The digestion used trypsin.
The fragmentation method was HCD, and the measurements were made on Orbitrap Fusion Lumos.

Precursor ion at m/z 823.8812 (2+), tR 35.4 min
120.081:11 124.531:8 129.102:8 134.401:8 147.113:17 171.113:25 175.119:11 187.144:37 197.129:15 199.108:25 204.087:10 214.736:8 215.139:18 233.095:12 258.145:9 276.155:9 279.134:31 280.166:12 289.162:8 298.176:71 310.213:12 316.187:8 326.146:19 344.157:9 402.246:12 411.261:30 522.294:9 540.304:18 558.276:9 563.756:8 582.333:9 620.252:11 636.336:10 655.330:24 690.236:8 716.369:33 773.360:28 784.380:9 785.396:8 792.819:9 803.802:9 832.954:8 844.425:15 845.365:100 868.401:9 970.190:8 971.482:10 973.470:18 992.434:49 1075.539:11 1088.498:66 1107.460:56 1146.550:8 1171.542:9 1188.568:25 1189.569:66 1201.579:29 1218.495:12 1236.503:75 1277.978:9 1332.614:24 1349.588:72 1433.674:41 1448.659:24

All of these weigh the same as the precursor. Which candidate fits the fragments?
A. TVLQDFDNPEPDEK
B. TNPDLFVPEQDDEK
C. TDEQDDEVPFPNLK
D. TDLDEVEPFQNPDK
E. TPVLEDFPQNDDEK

(E)

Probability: 0.99
Interpreted peaks: 120.081 -> imm(F) | 129.102 -> y1-H2O | 147.113 -> y1 | 171.113 -> a2 | 197.129 -> int. PV | 199.108 -> b2 | 258.145 -> y2-H2O | 276.155 -> y2 | 280.166 -> b3-H2O | 298.176 -> b3 | 310.213 -> int. PVL | 411.261 -> b4 | 522.294 -> b5-H2O | 540.304 -> b5 | 620.252 -> y5 | 655.330 -> b6 | 773.360 -> y13(2+) | 845.365 -> y7 | 992.434 -> y8 | 1107.460 -> y9 | 1218.495 -> y10-H2O | 1236.503 -> y10 | 1349.588 -> y11 | 1448.659 -> y12